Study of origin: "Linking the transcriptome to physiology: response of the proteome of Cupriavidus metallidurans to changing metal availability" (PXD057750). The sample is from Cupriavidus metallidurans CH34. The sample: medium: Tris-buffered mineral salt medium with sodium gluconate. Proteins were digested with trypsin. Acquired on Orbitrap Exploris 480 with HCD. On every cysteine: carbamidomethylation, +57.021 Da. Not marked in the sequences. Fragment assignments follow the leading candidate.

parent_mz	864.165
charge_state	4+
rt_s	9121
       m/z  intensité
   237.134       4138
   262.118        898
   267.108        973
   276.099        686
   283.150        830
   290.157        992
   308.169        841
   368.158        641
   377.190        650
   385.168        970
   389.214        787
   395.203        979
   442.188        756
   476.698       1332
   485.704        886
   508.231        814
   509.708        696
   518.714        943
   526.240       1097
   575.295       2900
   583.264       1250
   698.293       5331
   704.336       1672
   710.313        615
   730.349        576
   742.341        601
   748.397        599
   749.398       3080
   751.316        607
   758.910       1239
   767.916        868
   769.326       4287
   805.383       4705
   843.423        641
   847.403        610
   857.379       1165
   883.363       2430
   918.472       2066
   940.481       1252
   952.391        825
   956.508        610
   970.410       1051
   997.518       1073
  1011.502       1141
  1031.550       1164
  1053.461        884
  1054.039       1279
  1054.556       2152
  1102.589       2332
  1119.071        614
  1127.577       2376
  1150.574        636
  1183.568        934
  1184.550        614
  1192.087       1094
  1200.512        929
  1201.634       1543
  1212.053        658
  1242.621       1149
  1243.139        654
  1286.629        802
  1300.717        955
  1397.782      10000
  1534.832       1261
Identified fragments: b2 237.134, internal FN 262.118, internal EH 267.108, internal SMG 276.099, b3-H2O 290.157, b3 308.169, internal TEH 368.158, b4-H2O 377.190, b8^2+ 385.168, y3 389.214, b4 395.203, b9^2+ 442.188, b10-H2O^2+ 476.698, b10^2+ 485.704, b5-H2O 508.231, b5 526.240, y4 575.295, b6 583.264, b7 698.293, y5 704.336, b8-H2O 751.316, y13-H2O^2+ 758.910, y13^2+ 767.916, b8 769.326, y6 805.383, b9 883.363, y7 918.472, y16^2+ 940.481, b10-H2O 952.391, b10 970.410, y8 1031.550, y18^2+ 1054.039, y9 1102.589, y19-NH3^2+ 1119.071, y19^2+ 1127.577, y20-NH3^2+ 1183.568, y20^2+ 1192.087, b12 1200.512, y10 1201.634, b23^2+ 1212.053, y21^2+ 1242.621, y11 1300.717, y12 1397.782, y13 1534.832
Plausible peptides:
  HVASMGDANSTEFNLDTEHPVVALITEWVDR: 99%
Share of listed intensity explained: 80%
Bond coverage: 24 of 30
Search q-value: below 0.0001
Species: Cupriavidus metallidurans
Order not shown by the fragments: H1-V2, N14-L15, D16-E18, V29-R31